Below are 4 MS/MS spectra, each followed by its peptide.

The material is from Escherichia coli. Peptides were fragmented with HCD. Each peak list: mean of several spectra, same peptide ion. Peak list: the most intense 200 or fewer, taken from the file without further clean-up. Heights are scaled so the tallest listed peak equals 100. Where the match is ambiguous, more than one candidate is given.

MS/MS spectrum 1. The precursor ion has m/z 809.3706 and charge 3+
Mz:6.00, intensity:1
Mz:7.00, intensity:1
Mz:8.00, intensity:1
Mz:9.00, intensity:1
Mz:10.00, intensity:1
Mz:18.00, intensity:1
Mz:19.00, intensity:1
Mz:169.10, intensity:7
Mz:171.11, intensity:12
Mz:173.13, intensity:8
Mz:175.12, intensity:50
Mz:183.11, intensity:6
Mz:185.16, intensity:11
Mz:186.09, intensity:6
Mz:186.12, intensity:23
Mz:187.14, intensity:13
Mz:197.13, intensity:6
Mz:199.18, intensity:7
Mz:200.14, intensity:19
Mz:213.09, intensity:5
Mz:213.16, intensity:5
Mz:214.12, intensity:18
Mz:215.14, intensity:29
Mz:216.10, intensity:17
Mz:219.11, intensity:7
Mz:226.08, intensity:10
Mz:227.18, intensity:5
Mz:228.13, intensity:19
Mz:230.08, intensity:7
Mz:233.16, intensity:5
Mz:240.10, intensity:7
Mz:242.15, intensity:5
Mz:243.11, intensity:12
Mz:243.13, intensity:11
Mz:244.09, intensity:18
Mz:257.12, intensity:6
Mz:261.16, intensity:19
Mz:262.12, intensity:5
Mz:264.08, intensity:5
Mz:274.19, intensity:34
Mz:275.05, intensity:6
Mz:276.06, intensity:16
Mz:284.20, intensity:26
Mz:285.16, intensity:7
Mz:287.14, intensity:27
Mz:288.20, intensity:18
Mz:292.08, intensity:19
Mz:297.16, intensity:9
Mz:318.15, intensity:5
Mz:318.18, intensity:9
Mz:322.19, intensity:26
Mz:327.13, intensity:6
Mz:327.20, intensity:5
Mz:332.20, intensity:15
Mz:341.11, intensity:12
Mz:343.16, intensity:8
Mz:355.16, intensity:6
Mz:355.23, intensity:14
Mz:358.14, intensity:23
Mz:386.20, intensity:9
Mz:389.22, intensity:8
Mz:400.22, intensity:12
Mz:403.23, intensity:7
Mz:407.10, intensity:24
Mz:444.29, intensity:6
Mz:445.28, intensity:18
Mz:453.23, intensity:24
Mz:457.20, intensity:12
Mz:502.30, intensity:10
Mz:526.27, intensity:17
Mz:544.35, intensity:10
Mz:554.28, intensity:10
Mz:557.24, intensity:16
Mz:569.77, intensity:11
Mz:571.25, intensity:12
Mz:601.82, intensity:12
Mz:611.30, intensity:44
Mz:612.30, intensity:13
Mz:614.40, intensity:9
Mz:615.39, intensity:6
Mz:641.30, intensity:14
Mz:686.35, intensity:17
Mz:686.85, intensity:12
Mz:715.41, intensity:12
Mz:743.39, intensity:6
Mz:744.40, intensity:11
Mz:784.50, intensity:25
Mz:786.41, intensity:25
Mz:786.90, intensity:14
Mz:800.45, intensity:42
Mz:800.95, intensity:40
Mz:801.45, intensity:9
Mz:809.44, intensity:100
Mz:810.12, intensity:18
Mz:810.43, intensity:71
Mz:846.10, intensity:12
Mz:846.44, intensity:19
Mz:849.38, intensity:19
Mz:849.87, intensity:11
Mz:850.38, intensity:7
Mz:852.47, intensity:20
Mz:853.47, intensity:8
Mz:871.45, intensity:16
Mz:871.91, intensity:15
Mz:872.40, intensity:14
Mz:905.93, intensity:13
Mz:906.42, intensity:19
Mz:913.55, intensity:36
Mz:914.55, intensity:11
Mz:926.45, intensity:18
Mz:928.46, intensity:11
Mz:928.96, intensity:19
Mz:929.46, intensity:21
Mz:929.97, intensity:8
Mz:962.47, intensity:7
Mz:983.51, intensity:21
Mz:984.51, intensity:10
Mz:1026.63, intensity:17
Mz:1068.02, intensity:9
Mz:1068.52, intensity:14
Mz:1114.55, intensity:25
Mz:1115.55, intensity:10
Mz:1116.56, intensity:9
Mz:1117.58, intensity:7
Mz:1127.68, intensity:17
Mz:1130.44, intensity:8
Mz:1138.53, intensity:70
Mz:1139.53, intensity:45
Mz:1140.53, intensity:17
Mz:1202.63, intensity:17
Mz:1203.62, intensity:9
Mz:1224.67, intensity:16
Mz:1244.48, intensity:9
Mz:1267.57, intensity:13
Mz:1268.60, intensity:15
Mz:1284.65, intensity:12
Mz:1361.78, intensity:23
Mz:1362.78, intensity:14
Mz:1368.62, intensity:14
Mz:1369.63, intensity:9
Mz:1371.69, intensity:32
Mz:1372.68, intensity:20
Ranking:
1. MC(cam)DYN(deam)GLSISGLMMHNELALR, 99%
Peak labels:
ion	m/z
y1	175.12
a2	264.08
y2	288.20
b2	292.08
b3	407.10
y12++	686.35
y12++ isotope	686.85
y6	715.41
y14++	786.41
y14++ isotope	786.90
y7	852.47
y7 isotope	853.47
y16++	871.45
y8	983.51
y8 isotope	984.51
y19++	1068.02
y19++ isotope	1068.52
y9	1114.55
y9 isotope	1115.55
y9 2nd isotope	1116.56
y9 3rd isotope	1117.58
y11	1284.65
y12	1371.69
y12 isotope	1372.68

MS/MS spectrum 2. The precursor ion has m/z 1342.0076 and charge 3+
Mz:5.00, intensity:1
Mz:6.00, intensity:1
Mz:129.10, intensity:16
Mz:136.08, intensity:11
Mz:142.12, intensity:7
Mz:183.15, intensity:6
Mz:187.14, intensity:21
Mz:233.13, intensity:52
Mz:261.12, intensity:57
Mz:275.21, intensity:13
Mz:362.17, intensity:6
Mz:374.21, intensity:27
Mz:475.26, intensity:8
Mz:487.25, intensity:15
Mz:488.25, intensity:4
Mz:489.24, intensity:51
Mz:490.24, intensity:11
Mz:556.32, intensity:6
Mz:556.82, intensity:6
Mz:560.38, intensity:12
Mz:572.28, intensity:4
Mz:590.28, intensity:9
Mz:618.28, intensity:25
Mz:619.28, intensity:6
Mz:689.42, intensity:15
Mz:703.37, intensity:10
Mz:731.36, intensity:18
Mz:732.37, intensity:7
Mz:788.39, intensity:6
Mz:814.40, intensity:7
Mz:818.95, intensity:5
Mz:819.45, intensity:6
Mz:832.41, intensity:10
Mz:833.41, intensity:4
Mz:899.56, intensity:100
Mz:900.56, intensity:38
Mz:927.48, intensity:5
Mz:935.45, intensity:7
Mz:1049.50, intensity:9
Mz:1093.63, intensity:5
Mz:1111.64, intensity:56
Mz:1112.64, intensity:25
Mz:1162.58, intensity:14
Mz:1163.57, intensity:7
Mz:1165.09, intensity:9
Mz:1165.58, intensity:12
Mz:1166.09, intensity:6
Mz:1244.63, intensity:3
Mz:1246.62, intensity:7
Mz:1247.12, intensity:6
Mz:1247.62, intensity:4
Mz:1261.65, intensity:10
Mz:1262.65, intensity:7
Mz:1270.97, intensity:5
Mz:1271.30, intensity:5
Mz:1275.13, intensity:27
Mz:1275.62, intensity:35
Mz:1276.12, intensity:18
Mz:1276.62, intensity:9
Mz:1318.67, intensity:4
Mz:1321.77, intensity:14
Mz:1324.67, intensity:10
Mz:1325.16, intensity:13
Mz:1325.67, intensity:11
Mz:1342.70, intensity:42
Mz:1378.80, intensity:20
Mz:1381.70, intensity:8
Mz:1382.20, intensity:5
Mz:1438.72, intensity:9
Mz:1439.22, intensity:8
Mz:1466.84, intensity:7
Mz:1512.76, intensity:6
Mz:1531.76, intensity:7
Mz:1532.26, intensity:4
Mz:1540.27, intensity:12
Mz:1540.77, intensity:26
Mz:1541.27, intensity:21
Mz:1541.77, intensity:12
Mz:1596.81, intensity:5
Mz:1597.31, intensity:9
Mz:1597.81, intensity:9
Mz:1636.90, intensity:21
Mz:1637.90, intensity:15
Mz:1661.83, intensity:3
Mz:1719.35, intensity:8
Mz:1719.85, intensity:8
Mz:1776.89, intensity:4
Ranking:
1. LTPYLDELGFNLVGYGC(cam)TTC(cam)IGNSGPLPDPIETAIKK, 90%
Peak labels:
ion	m/z
y1-H2O	129.10
imm. Y	136.08
a2	187.14
internal PY-CO	233.13
internal PY	261.12
y2	275.21
internal TPY	362.17
internal PYL	374.21
b4	475.26
internal PYLD	489.24
internal PYLD isotope	490.24
y10++	556.32
y10++ isotope	556.82
y5	560.38
internal PYLDE	618.28
internal PYLDE isotope	619.28
y6	689.42
b6	703.37
internal PYLDEL	731.36
internal PYLDEL isotope	732.37
b7-H2O	814.40
y16++	818.95
y16++ isotope	819.45
b7	832.41
b7 isotope	833.41
y8	899.56
y8 isotope	900.56
b8-H2O	927.48
y10-H2O	1093.63
y10	1111.64
y10 isotope	1112.64
y22++	1165.09
y22++ isotope	1165.58
y22++ 2nd isotope	1166.09
y23++	1246.62
y23++ isotope	1247.12
y23++ 2nd isotope	1247.62
y24++	1275.13
y24++ isotope	1275.62
y24++ 2nd isotope	1276.12
y24++ 3rd isotope	1276.62
y12	1321.77
y25++	1324.67
y25++ isotope	1325.16
y25++ 2nd isotope	1325.67
y13	1378.80
y29-NH3++	1531.76
y29-NH3++ isotope	1532.26
y29++	1540.27
y29++ isotope	1540.77
y29++ 2nd isotope	1541.27
y29++ 3rd isotope	1541.77
y30++	1596.81
y30++ isotope	1597.31
y30++ 2nd isotope	1597.81
y16	1636.90
y16 isotope	1637.90

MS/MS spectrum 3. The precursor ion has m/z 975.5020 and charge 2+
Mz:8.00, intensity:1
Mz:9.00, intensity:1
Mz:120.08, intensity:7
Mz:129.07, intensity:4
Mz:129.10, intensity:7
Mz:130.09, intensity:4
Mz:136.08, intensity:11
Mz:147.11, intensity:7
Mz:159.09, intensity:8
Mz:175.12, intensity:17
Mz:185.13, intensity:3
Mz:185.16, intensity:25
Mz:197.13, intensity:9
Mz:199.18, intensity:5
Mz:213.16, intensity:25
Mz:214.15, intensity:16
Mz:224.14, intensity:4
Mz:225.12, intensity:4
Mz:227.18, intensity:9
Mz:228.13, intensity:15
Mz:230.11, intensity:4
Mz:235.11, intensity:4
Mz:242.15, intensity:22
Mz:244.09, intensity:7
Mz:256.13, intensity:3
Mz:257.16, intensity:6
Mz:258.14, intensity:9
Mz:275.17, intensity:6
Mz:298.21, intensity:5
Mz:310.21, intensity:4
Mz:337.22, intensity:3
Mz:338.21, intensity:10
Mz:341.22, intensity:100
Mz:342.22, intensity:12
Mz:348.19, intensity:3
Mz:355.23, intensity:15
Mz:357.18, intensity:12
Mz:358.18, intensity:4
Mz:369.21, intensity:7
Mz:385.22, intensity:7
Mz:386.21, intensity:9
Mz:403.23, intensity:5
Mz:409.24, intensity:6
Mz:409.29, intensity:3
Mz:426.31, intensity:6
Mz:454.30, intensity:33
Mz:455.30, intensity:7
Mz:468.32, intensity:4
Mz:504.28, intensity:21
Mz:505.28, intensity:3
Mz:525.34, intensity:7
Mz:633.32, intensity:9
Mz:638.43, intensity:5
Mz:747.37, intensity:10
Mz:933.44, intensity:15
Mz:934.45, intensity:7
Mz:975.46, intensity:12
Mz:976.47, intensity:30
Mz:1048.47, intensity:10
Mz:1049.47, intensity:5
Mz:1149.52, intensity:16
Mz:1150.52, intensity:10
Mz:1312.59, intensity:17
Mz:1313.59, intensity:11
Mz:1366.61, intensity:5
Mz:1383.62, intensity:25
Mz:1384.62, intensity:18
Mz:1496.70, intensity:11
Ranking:
1. LVQLIAYTDWNETQQK, 99%
Peak labels:
ion	m/z
y1-H2O	129.10
y1-NH3	130.09
imm. Y	136.08
y1	147.11
imm. W	159.09
internal IA	185.13
a2	185.16
internal LI-CO	199.18
b2	213.16
internal QL-CO	214.15
internal LI	227.18
internal VQ	228.13
internal TQ	230.11
internal AY	235.11
internal QL	242.15
internal NE	244.09
y2-H2O	257.16
y2-NH3	258.14
y2	275.17
internal LIA	298.21
b3	341.22
b3 isotope	342.22
internal IAY	348.19
internal QLI	355.23
internal TQQ	358.18
y3-H2O	385.22
y3-NH3	386.21
y3	403.23
a4	426.31
b4	454.30
b4 isotope	455.30
y4	504.28
y4 isotope	505.28
y5	633.32
b6	638.43
y6	747.37
y7	933.44
y7 isotope	934.45
y8	1048.47
y8 isotope	1049.47
y9	1149.52
y9 isotope	1150.52
y10	1312.59
y10 isotope	1313.59
y11-NH3	1366.61
y11	1383.62
y11 isotope	1384.62
y12	1496.70

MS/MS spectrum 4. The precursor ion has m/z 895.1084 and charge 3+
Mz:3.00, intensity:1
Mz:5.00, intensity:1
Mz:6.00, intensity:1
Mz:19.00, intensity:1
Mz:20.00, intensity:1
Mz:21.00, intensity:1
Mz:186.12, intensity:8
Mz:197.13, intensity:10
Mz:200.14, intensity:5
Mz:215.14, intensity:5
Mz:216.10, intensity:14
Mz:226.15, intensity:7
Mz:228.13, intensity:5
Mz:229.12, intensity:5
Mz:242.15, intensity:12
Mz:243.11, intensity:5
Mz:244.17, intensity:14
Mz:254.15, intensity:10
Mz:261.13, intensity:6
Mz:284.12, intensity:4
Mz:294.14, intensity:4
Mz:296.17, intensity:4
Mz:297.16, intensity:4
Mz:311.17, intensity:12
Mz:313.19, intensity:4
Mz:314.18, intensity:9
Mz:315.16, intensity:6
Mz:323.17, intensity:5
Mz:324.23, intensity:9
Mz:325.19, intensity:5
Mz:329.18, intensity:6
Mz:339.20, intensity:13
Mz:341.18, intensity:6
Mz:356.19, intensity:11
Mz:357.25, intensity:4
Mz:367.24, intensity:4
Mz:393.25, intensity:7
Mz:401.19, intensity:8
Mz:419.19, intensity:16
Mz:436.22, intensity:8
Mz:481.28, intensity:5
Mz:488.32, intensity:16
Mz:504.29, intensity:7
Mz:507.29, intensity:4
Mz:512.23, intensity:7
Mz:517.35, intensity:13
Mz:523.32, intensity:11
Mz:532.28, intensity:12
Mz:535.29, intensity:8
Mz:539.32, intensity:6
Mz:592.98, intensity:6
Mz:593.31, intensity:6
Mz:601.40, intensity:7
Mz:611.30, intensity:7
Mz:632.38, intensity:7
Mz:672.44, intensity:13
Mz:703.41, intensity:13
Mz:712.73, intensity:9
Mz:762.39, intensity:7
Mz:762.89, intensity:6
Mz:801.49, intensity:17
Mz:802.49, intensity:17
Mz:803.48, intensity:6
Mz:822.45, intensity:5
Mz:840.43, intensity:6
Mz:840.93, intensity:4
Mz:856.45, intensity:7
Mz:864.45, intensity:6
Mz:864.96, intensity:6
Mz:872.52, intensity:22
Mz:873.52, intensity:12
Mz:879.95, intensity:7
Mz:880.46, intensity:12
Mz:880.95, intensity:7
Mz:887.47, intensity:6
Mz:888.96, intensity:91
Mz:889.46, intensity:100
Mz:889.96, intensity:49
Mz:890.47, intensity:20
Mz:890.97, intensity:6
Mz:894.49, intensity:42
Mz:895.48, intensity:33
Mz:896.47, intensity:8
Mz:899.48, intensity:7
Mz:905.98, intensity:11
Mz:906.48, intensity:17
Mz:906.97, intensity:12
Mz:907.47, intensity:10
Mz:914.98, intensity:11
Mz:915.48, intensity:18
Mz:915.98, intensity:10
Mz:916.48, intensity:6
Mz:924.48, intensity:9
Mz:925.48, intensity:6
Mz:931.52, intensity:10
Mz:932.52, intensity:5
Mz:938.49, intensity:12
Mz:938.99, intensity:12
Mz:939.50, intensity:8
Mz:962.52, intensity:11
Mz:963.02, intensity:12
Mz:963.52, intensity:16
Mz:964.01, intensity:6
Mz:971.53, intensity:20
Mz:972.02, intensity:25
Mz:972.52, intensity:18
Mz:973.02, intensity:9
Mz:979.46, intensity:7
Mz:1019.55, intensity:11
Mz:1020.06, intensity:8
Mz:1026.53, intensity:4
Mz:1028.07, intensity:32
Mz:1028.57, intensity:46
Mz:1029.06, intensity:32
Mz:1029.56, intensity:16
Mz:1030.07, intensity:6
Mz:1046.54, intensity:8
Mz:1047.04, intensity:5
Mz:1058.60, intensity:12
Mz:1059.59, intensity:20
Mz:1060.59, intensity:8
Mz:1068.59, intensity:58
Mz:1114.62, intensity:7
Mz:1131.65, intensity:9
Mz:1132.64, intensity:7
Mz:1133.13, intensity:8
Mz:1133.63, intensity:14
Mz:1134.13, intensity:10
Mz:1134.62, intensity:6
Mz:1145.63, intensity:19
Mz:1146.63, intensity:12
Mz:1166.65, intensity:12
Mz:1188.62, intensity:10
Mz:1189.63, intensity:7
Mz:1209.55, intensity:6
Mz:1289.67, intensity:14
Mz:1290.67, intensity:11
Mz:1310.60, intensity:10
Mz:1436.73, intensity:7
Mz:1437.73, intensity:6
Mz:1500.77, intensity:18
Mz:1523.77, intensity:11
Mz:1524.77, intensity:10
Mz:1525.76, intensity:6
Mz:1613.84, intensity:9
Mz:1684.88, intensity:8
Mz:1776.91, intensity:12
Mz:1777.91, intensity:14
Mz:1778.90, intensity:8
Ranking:
1. LM(ox)SAIPLN(deam)GVC(cam)DSYSWAEAISLLR, 90%
Peak labels:
ion	m/z
b2-CH4SO	197.13
b2	261.13
b4-H2O	401.19
b4	419.19
y4	488.32
a5	504.29
b5	532.28
y5	601.40
y6	672.44
y7	801.49
y7 isotope	802.49
y7 2nd isotope	803.48
y8	872.52
y8 isotope	873.52
y9	1058.60
y10	1145.63
y10 isotope	1146.63